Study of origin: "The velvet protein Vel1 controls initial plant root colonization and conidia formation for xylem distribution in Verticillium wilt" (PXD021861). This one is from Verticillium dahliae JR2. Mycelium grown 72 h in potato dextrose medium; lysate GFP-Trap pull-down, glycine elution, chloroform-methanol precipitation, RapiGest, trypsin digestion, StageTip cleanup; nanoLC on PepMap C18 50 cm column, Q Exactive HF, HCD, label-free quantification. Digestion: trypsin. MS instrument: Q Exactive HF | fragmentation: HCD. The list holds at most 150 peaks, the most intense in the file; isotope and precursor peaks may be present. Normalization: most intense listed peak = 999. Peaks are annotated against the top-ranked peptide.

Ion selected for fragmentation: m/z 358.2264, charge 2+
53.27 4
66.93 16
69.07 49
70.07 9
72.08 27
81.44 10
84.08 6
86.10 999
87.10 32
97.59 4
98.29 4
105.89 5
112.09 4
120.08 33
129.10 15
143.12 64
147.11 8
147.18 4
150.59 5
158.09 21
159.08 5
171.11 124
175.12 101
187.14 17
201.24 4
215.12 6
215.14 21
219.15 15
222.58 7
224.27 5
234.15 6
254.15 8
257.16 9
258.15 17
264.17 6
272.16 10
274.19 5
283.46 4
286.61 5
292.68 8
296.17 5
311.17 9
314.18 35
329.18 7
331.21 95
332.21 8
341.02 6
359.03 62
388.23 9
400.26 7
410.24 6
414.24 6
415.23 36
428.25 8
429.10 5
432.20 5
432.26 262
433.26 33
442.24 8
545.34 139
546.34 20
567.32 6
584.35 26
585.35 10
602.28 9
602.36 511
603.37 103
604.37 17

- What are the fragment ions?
  86.10 = imm L/I, 602.36 = y6, 432.26 = y4, 545.34 = y5, 171.11 = b2, 603.37 = y6+i, 175.12 = y1, 331.21 = y3, 143.12 = a2, 415.23 = y4-NH3, 314.18 = y3-NH3, 433.26 = y4+i, 87.10 = imm L/I+i, 72.08 = imm V, 584.35 = y6-H2O, 215.14 = int LT, 158.09 = y1-NH3, 546.34 = y5+i, 187.14 = int LT-CO, 258.15 = int TGV, 604.37 = y6+2i, 272.16 = int GLT, 257.16 = y2-NH3, 292.68 = y6-H2O^2, 254.15 = int GLT-H2O, 332.21 = y3+i, 329.18 = int GLTG, 264.17 = y5-H2O^2, 414.24 = y4-H2O, 274.19 = y2, 159.08 = int TG, 112.09 = imm R-NH3

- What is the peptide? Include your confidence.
  IGLTGVR, probability 99%

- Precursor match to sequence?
  Using the theoretical m/z of 358.2267, one obtains an error of -0.8 ppm.